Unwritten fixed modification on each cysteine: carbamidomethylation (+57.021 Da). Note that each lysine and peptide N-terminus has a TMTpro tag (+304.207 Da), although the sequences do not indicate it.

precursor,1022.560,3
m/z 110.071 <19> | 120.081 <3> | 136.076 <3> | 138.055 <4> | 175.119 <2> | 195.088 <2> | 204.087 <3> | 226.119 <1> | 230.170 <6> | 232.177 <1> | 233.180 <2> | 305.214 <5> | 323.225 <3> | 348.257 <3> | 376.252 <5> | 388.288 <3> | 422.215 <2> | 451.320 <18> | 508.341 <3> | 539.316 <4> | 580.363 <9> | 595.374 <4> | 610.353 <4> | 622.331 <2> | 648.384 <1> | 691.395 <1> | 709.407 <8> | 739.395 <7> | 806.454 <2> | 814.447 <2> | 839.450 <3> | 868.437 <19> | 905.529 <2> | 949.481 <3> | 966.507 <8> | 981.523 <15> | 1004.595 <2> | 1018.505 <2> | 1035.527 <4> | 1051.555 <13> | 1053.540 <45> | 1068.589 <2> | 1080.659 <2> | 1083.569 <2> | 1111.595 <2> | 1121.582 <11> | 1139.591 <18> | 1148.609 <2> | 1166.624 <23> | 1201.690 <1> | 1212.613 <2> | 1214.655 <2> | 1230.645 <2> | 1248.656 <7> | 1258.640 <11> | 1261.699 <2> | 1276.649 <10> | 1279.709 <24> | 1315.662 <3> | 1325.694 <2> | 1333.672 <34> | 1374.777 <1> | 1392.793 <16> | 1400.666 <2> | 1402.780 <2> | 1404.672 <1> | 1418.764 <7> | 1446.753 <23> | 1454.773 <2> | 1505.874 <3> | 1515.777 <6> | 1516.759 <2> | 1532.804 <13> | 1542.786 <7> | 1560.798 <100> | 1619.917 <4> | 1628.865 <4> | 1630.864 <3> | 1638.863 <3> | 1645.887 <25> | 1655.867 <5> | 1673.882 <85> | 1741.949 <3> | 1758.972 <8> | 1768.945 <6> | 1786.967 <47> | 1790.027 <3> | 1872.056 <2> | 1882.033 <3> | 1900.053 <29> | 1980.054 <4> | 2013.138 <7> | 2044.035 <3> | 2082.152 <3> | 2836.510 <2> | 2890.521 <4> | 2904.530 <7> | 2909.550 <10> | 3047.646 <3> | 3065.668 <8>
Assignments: y1 +K (451.320) | y2 +E (580.363) | y3 +E (709.407) | y5 +QE (966.507) | y6 +S (1053.540) | y7 +I (1166.624) | y8 +L (1279.709) | y9 +I (1392.793) | y10 +I (1505.874) | y11 +N (1619.917) | y13 +GL (1790.027) | b1 +A (376.252) | b2 +Y (539.316) | b3 +A (610.353) | b4 +E (739.395) | b5 +E (868.437) | b6 +L (981.523) | b8 +AS (1139.591) | b9 +H (1276.649) | b10 +G (1333.672) | b11 +L (1446.753) | b12 +N (1560.798) | b13 +I (1673.882) | b14 +I (1786.967) | b15 +L (1900.053) | b16 +I (2013.138) | y3-H2O (691.395) | y5-NH3 (949.481) | y6-H2O (1035.527) | y7-H2O (1148.609) | y8-H2O (1261.699) | y9-H2O (1374.777) | b8-H2O (1121.582) | b9-H2O (1258.640) | b10-H2O (1315.662) | b12-H2O (1542.786) | b13-H2O (1655.867) | b14-H2O (1768.945) | b15-H2O (1882.033) | b17-H2O (2082.152) | a1 (348.257) | a8 (1111.595) | a9 (1248.656) | a11 (1418.764) | a12 (1532.804) | a13 (1645.887) | a14 (1758.972) | a15 (1872.056) | parent (3065.668) | int HG (195.088) | int HGLN (422.215) | H immonium (110.071) | Y immonium (136.076) | intact tag (305.214)
Best hit: AYAEELASHGLNIILISQEEEK (high)
PTMs: only the fixed ones; Formula: C124[13C]14H223N29[15N]4O44; Monoisotopic mass: 3064.6578 Da; Explained intensity: 84%; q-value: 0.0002; Protein: Inactive hydroxysteroid dehydrogenase-like protein 1 (Hsdl1, Q4V8B7); Location: 82-103; Residues whose order the peaks leave open: A7-S8, Q18-E19

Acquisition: The sample derives from Rattus norvegicus. Conditions of this sample: material: hippocampus; time: young adult (8 weeks old at start); tmt mix: ethanol gavage and water gavage rats; fraction: 2. Digestion protease: trypsin. Measurements were performed with Q Exactive HF as the instrument.